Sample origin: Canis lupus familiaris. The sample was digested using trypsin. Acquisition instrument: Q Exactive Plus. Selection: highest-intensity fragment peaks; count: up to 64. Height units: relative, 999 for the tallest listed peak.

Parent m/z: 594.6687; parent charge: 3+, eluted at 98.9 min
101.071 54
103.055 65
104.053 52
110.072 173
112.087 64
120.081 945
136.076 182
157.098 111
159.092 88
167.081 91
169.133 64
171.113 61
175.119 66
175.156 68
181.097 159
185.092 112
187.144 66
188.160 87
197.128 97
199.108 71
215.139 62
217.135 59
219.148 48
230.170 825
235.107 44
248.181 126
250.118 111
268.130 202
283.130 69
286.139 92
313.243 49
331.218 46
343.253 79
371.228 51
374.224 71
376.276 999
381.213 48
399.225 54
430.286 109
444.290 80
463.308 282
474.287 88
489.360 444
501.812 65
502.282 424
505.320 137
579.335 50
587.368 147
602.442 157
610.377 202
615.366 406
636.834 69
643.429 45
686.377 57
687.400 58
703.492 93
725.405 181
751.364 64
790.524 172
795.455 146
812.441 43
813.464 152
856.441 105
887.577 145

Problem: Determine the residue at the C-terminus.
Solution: It is lysine (K).

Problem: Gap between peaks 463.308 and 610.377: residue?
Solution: That is a gap of 147.069, so it matches phenylalanine (F) (residue mass 147.068).

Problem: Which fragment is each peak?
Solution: 376.276 y1 +K[TMT6plex], 463.308 y2 +S, 610.377 y3 +F, 725.405 y4 +D, 856.441 y5 +M, 374.224 b2 +[TMT6plex]-GS, 502.282 b3 +Q, 615.366 b4 +L, 813.464 b6 +PT, 795.455 b6-18, 474.287 a3, 587.368 a4, 171.113 internal-PT-28, 181.097 internal-PT-18, 187.144 internal-TI-28, 197.128 internal-TI-18, 199.108 internal-PT, 215.139 internal-TI, 235.107 internal-FS, 101.071 immonium Q, 104.053 immonium M, 120.081 immonium F, 230.170 whole tag

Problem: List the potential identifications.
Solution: [TMT6plex]-GSQLPTIMDFSK[TMT6plex] [99%]

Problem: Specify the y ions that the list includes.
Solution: y1, y2, y3, y4 and y5.

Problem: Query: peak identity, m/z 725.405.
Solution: Peak m/z 725.405 -> y4: the last 4 residues (DFSK), charge 1+.

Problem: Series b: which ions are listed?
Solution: b2, b3, b4 and b6.